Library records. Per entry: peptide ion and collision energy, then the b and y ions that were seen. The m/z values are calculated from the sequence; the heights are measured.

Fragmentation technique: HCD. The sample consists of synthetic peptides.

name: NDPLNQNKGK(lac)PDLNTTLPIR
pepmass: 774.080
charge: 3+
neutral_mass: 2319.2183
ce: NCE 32
x: [1139.642, 1073.561, 1046.081, 1042.589, 997.555, 981.475, 941.013, 927.562, 883.992, 814.478, 753.881, 700.435, 498.340, 440.214, 385.256, 327.130, 288.203, 230.077, 175.119]
intensity: [156, 5, 7, 8, 73, 999, 28, 74, 84, 105, 94, 67, 20, 26, 43, 46, 106, 157, 612]
ann: ["y(10)", "b(19)++", "y(18)++", "y(9)", "y(17)++", "b(9)", "y(16)++", "y(8)", "y(15)++", "y(7)", "b(13)++", "y(6)", "y(4)", "b(4)", "y(3)", "b(3)", "y(2)", "b(2)", "y(1)"]

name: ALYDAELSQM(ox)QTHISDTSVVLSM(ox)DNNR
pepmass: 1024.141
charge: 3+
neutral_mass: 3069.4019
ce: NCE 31
x: [1804.849, 1453.659, 1448.652, 1443.648, 1366.627, 1362.116, 1277.096, 1269.084, 1204.563, 1203.578, 1150.552, 1148.021, 1063.520, 1040.475, 991.473, 964.452, 902.928, 776.383, 752.299, 663.298, 534.256, 518.232, 463.219, 403.205, 348.192, 185.128, 175.119]
intensity: [98, 34, 79, 136, 113, 41, 85, 340, 472, 23, 64, 746, 151, 237, 125, 999, 172, 293, 679, 540, 577, 103, 187, 436, 182, 559, 842]
ann: ["y(16)", "y(13)", "b(26)++", "y(25)++", "y(12)", "y(24)++", "b(23)++", "y(22)++", "y(21)++", "b(22)++", "y(10)", "y(20)++", "y(9)", "y(18)++", "b(9)", "y(8)", "y(16)++", "b(7)", "y(6)", "b(6)", "b(5)", "y(4)", "b(4)", "y(3)", "b(3)", "b(2)", "y(1)"]

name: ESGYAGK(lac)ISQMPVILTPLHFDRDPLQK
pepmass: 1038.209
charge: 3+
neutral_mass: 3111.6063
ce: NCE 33
x: [1889.064, 1692.943, 1579.859, 1466.775, 1365.727, 1338.731, 1303.212, 1274.701, 1268.675, 1224.557, 1174.643, 1155.591, 1118.101, 1074.585, 1018.532, 1010.556, 945.036, 878.425, 871.463, 846.975, 790.433, 765.341, 756.436, 733.891, 683.367, 600.335, 578.299, 508.204, 485.308, 483.232, 437.167, 388.255, 275.171, 274.103, 217.082, 147.113]
intensity: [198, 105, 290, 344, 999, 58, 128, 36, 38, 44, 179, 182, 404, 26, 145, 200, 589, 98, 66, 129, 67, 190, 190, 75, 152, 46, 74, 91, 682, 91, 76, 24, 126, 213, 54, 117]
ann: ["y(16)", "y(14)", "y(13)", "y(12)", "y(11)", "y(23)++", "y(22)++", "y(21)++", "y(10)", "b(11)", "y(20)++", "y(9)", "y(19)++", "y(18)++", "y(8)", "y(17)++", "y(16)++", "b(8)", "y(7)", "y(14)++", "y(13)++", "b(7)", "y(6)", "y(12)++", "y(11)++", "y(5)", "y(9)++", "b(5)", "y(4)", "b(9)++", "b(4)", "y(3)", "y(2)", "b(3)", "b(2)", "y(1)"]